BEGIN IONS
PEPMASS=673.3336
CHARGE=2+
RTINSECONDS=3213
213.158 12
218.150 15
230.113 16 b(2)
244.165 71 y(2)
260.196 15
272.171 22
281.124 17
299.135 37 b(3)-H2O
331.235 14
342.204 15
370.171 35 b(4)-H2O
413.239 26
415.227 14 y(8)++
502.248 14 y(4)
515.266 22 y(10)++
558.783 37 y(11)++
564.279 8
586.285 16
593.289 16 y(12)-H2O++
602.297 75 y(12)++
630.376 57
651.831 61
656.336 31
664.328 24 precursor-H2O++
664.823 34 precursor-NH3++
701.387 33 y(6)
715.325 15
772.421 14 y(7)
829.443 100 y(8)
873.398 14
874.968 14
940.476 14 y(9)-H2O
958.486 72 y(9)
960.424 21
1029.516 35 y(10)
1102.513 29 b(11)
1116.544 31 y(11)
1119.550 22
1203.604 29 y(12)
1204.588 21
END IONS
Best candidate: [Carbamyl]-VSSAEGAAKEEPK, near certain, 99%
Monoisotopic mass: 1344.6521 Da; Mass error: +0.4 ppm; Bond coverage: 9 of 12; From protein: Non-histone chromosomal protein HMG-14 (HMGN1, P05114); Measured neutral mass: 1344.653 Da

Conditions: The sample analysed here came from Homo sapiens. Protein cleavage by trypsin. Peptides were fragmented with HCD.